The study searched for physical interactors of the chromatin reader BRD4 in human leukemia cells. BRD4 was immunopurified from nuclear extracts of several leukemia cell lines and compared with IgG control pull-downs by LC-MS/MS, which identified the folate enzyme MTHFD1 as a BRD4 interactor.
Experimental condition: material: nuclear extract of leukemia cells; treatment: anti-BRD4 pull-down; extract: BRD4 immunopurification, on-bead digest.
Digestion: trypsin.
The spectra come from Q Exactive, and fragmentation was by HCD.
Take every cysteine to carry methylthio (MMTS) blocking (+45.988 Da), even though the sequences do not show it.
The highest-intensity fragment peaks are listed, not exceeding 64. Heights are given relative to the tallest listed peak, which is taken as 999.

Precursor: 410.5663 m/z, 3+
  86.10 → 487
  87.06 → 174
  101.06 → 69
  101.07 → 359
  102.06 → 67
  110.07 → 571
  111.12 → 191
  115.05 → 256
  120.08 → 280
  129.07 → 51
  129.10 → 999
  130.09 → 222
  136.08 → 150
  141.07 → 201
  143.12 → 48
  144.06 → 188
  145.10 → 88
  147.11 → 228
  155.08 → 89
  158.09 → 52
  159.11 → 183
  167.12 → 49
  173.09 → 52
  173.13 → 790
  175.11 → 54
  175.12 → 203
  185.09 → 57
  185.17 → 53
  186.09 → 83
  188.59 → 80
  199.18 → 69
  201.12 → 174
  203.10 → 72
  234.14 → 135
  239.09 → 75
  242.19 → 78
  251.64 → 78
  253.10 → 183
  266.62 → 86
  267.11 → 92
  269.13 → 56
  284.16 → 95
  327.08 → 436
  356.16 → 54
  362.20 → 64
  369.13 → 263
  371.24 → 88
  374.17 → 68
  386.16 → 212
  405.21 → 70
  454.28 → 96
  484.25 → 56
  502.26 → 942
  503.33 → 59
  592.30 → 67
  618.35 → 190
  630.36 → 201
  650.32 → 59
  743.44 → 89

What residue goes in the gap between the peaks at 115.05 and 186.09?
The difference is 71.04, which corresponds to alanine (A), residue mass 71.04.

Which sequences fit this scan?
GGATTVLKPGNSK
Match confidence: near certain, 99%

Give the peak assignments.
129.10	y1-H2O
502.26	y5
86.10	imm. L/I
115.05	b2
147.11	y1
130.09	y1-NH3
630.36	y6
87.06	a2
234.14	y2
743.44	y7
186.09	b3
251.64	y5++
405.21	y4
269.13	b4-H2O
484.25	y5-H2O
356.16	internal PGNS
158.09	a3

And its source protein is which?
ETS-related transcription factor Elf-1 (ELF1, P32519), residues 339 to 351.

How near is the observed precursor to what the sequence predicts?
Error -0.4 ppm vs. calculated m/z 410.5665.